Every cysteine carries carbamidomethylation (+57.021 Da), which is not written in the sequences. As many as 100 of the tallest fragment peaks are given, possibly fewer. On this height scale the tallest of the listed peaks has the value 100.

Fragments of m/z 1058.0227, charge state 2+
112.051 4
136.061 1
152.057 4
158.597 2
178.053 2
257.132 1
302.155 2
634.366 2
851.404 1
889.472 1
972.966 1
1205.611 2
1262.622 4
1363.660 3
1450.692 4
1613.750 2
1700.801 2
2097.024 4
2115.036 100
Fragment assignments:
  302.155 b3
  889.472 y8
  972.966 y19++
  1205.611 y12
  1262.622 y13
  1363.660 y14
  1450.692 y15
  1613.750 y16
  1700.801 y17
  2115.036 parent
Match: VAMLSYSTGTSGAGSDVEKVR
Match probability: 0.90
Molecular formula: C88H147N25O33S
Monoisotopic mass: 2114.0314 Da
Mass error: -0.3 ppm
Explained intensity: 85%
Bond coverage: 9 of 20
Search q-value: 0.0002
Protein: Phosphate acetyltransferase (pta, P0A9M8)
Neutral mass: 2114.031 Da
Order not fixed by the main ion series: V1-A2, T10-A13, G14-R21

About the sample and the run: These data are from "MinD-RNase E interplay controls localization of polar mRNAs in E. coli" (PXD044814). Derived from Escherichia coli. The enzyme used for digestion was trypsin. Spectra were acquired on Q Exactive Plus. Fragment peaks have been charge-reduced to 1+ wherever their charge could be determined.